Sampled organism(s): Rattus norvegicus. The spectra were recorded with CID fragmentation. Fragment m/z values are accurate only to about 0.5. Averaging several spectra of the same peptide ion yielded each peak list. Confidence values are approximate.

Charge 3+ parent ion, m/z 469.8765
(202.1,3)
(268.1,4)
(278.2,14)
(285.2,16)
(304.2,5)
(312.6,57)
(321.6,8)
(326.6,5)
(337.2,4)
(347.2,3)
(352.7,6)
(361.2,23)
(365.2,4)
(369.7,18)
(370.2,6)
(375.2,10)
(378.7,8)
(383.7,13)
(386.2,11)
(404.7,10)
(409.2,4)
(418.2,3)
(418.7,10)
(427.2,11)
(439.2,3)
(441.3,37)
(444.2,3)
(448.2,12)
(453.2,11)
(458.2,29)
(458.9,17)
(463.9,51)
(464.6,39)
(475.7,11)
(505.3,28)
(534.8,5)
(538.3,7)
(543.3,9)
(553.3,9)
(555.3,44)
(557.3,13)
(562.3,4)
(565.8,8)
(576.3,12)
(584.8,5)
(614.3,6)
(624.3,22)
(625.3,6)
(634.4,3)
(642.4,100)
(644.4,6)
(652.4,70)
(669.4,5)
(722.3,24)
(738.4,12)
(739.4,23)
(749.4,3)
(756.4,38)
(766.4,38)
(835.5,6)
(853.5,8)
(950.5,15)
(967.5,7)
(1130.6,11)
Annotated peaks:
mz,ion
278.2,y(2)
441.3,y(3)
555.3,y(4)
642.4,y(5)
321.6,y(5)²⁺
756.4,y(6)
378.7,y(6)²⁺
562.3,y(9)²⁺
285.2,b(2)
448.2,b(3)
505.3,b(4)
652.4,b(5)
326.6,b(5)²⁺
766.4,b(6)
383.7,b(6)²⁺
853.5,b(7)
427.2,b(7)²⁺
967.5,b(8)
1130.6,b(9)
565.8,b(9)²⁺
538.3,y(4)-NH3
739.4,y(6)-NH3
369.7,y(6)-H2O²⁺
553.3,y(9)-H2O²⁺
634.4,b(5)-H2O
749.4,b(6)-NH3
835.5,b(7)-H2O
418.2,b(7)-H2O²⁺
950.5,b(8)-NH3
624.3,y(5)-H2O or a(5)
738.4,y(6)-H2O or a(6)
463.9,precursor-H2O³⁺
Sequences that fit:
1) FHYGFNSNYMK (0.99)
Molecular formula: C66H86N16O17S | Theoretical neutral mass: 1406.6078 Da | Matched intensity: 64% | Taxon: Rattus norvegicus